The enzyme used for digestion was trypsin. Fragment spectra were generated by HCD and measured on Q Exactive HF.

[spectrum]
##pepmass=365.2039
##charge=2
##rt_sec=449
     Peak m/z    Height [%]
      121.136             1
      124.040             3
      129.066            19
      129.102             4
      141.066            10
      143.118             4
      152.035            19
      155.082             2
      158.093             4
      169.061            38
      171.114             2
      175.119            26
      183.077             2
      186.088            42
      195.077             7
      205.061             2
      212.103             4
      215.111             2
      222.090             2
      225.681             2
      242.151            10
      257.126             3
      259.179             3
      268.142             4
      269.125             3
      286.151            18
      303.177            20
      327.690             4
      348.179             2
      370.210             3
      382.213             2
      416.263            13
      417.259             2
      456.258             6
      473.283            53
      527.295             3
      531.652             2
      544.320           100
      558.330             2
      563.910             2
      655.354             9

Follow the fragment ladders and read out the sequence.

The neutral mass of the precursor (m/z 365.2039, 2+) is 728.393 Da.

Take water plus a proton (19.018) as the start and read the y series from the C-terminus:
y1 175.119: +156.101 = R
y2 303.177: +128.058 = Q
y3 416.263: +113.086 = L/I
y4 473.283: +57.020 = G
y5 544.320: +71.037 = A
From the last y ion up to MH+: 185.08 = a gap consistent with A + N, or G + Q

b series, read from the N-terminus, beginning at a proton (1.007):
b2 186.088: +185.081 = a gap consistent with A + N, or G + Q
b3 257.126: +71.038 = A

What the steps support is [185.081 Da]AGLQR; they leave the rest open. Leu and Ile weigh the same, so both are written L.

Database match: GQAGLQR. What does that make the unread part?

185.081 Da is GQ, whose residues add up to 185.080.
Whole peptide: calculated 728.393 Da, measured 728.393.

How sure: 0.99
Ions assigned: 129.066 AG internal; 143.118 GL-CO internal; 158.093 a2; 169.061 b2-NH3; 171.114 GL internal; 175.119 y1; 186.088 b2; 242.151 LQ internal; 257.126 b3; 286.151 y2-NH3; 303.177 y2; 370.210 QAGL internal; 416.263 y3; 456.258 y4-NH3; 473.283 y4; 527.295 y5-NH3; 544.320 y5; 655.354 y6-NH3